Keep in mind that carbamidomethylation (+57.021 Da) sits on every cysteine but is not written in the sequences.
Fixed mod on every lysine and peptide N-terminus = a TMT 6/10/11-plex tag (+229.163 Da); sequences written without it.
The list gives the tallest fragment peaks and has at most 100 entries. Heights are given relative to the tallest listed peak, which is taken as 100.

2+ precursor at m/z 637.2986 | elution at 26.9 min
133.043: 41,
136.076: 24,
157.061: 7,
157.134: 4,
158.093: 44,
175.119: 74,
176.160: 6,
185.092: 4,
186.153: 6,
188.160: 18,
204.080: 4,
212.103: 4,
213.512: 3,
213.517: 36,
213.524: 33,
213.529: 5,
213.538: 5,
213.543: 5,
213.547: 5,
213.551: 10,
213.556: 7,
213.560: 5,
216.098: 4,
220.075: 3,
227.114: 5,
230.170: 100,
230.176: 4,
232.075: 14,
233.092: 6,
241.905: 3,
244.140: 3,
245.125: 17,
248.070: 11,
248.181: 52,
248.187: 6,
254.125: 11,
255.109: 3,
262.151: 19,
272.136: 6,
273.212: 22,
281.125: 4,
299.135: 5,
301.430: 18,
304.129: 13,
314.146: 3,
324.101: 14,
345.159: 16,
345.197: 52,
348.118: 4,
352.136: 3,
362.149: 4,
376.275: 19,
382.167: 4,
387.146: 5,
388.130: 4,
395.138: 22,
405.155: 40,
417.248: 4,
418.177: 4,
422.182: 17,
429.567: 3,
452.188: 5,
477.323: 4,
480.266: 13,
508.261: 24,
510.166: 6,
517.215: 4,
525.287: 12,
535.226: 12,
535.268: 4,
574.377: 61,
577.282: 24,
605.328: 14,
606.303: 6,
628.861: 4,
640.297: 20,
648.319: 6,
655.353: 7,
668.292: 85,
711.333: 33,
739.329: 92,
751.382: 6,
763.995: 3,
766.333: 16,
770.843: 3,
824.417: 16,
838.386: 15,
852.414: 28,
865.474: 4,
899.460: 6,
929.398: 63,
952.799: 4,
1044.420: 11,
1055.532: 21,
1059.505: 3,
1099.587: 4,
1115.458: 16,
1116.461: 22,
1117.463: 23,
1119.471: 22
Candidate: DYCAICSR
Probability: 99%
Formula: C49[13C]4H85N14[15N]O17S2
Calculated monoisotopic mass: 1272.5794 Da
Mass error: +2.6 ppm
Explained intensity: 54%
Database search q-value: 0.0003
Protein: FHF complex subunit HOOK interacting protein 2A (Fhip2a, Q8CDM8)
Protein positions: 603-610
Residues the ladder does not order: none
Identified fragments: {"imm C(cam)": 133.043, "imm Y": 136.076, "y1-NH3": 158.093, "y1": 175.119, "whole tag": 230.170, "y2-H2O": 244.140, "y2-NH3": 245.125, "y2": 262.151, "int. CAI": 345.159, "b1": 345.197, "int. YCA": 395.138, "y3-NH3": 405.155, "y3": 422.182, "a2": 480.266, "b2": 508.261, "y4": 535.268, "y5": 606.303, "a3": 640.297, "b3": 668.292, "a4": 711.333, "b4": 739.329, "y6": 766.333, "a5": 824.417, "b5": 852.414, "y7": 929.398}

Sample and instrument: Species: Mus musculus. Recorded for this sample: run type: fraction series; material: hippocampus; time: 12 months of age; extract: RIPA-insoluble fraction (8 M urea, 2% SDS); tmt mix: wild type and N40K transgenic; fraction: 32. Proteolysis: trypsin. These are HCD spectra acquired on Q Exactive HF.